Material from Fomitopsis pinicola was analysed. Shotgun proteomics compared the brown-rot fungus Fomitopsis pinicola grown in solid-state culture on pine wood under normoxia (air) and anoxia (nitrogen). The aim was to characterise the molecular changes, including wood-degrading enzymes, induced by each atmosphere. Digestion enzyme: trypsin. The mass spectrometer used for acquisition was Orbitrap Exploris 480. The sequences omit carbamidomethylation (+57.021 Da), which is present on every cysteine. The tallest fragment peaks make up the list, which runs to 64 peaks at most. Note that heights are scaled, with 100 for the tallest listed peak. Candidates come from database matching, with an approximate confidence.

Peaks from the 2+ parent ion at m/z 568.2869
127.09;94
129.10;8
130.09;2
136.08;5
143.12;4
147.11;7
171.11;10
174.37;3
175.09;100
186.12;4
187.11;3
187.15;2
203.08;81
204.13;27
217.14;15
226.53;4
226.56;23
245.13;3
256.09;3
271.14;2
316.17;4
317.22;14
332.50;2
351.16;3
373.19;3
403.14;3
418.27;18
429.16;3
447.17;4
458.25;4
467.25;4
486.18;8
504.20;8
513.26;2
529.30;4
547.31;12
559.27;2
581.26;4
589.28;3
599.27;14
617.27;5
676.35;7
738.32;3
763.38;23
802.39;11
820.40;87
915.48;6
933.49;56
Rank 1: AMLGSEETIGK (99%)
Modifications: none | Molecular formula: C47H82N12O18S | Calculated mass: 1134.5591 Da | Bond coverage: 9 of 10 | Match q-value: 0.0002
What each peak is: {"a2": 175.09, "y8": 820.40, "b2": 203.08, "y9": 933.49, "y2": 204.13, "y7": 763.38, "y4": 418.27, "internal-ML-CO": 217.14, "y3": 317.22, "y5": 547.31, "y8-H2O": 802.39, "internal-LG": 171.11, "y1-H2O": 129.10, "y1": 147.11, "y6": 676.35, "y9-H2O": 915.48, "y5-H2O": 529.30, "internal-SEET": 447.17, "b3": 316.17, "internal-LG-CO": 143.12, "y9²⁺": 467.25, "y9-H2O²⁺": 458.25, "y2-H2O": 186.12, "internal-GSEE": 403.14, "b4": 373.19, "y2-NH3": 187.11, "internal-ML": 245.13, "y1-NH3": 130.09}